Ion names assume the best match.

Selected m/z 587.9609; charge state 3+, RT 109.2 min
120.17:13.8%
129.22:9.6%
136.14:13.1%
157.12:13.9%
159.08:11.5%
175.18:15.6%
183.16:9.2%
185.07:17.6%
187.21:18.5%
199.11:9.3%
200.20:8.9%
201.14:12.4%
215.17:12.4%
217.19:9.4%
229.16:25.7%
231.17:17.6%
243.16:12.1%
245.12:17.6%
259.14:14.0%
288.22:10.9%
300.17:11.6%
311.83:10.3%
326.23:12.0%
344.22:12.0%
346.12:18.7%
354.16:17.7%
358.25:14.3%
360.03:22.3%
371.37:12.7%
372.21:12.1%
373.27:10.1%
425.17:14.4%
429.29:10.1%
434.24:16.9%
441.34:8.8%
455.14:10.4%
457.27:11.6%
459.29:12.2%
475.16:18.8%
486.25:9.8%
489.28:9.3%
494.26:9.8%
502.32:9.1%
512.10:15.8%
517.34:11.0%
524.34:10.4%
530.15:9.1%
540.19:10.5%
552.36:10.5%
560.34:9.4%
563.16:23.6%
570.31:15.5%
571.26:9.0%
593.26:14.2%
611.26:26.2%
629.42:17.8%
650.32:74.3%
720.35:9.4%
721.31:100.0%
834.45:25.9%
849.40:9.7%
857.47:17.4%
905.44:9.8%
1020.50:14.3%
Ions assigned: 175.18 = y1, 434.24 = y3, 563.16 = y4, 650.32 = y5, 721.31 = y6, 834.45 = y7, 905.44 = y8, 1020.50 = y9, 259.14 = b2, 629.42 = b6, 857.47 = b8, 429.29 = b8++, 157.12 = y1-H2O, 354.16 = b3-H2O, 231.17 = a2, 344.22 = a3
Peptide call: EELASVIDALASEMQR (confident, 99%)
Elemental formula: C73H124N20O28S
Error: -0.3 ppm
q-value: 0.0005
Measured neutral mass: 1760.861 Da
Order not shown by the fragments: L3-V6, M14-Q15

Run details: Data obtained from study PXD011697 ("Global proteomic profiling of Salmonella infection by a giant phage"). Conditions of this sample: organism: Salmonella enterica serovar Typhimurium; material: cells; medium: M9CA medium with glucose. The enzyme used for digestion was trypsin. Instrument of acquisition: Orbitrap Fusion Lumos. Fragments were measured at unit resolution, so match them within 0.5 m/z.